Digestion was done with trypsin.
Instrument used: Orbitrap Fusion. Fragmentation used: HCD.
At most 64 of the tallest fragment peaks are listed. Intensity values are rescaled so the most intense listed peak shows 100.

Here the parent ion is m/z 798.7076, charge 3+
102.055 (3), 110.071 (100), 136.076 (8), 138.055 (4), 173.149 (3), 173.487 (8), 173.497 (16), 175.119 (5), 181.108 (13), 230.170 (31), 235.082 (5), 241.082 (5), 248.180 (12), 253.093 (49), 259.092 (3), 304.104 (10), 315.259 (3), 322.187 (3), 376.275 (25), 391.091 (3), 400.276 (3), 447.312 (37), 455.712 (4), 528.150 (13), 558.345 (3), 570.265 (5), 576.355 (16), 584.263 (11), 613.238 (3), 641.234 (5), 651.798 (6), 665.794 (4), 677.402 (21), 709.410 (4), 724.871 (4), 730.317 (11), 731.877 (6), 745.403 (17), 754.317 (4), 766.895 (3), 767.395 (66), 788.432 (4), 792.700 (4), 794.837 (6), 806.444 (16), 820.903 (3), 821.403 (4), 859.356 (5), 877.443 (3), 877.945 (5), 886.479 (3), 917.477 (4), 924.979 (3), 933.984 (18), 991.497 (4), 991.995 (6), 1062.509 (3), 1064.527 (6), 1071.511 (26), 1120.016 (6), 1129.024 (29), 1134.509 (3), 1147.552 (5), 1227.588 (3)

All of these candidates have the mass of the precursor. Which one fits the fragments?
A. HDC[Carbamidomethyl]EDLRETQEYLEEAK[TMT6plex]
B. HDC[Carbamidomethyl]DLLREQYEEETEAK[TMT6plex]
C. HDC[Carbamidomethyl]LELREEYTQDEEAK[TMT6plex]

Option B, HDC[Carbamidomethyl]DLLREQYEEETEAK[TMT6plex]. Series b and y, matched ions: 7 for A, 23 for B and 7 for C.

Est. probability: 0.99
Peak identities: {"Imm-E": 102.055, "Imm-H": 110.071, "Imm-Y": 136.076, "tag ion": 230.170, "b(2)-H2O": 235.082, "int EE-H2O": 241.082, "b(2)": 253.093, "int EE": 259.092, "y(1)": 376.275, "int DC[Carbamidomethyl]D": 391.091, "y(2)": 447.312, "b(7)++": 455.712, "b(4)": 528.150, "y(3)-H2O": 558.345, "y(3)": 576.355, "b(9)++": 584.263, "a(5)": 613.238, "b(5)": 641.234, "b(10)++": 665.794, "y(4)": 677.402, "b(11)++": 730.317, "b(6)": 754.317, "y(5)-H2O": 788.432, "precursor-H2O+++": 792.700, "b(12)++": 794.837, "y(5)": 806.444, "y(11)++": 820.903, "y(11)++ isotope": 821.403, "b(13)++": 859.356, "y(12)++": 877.443, "y(12)++ isotope": 877.945, "y(6)-H2O": 917.477, "y(13)-H2O++": 924.979, "y(13)++": 933.984, "y(14)++": 991.497, "y(14)++ isotope": 991.995, "y(15)-H2O++": 1062.509, "y(7)": 1064.527, "y(15)++": 1071.511, "y(16)-H2O++": 1120.016, "y(16)++": 1129.024, "y(8)": 1227.588}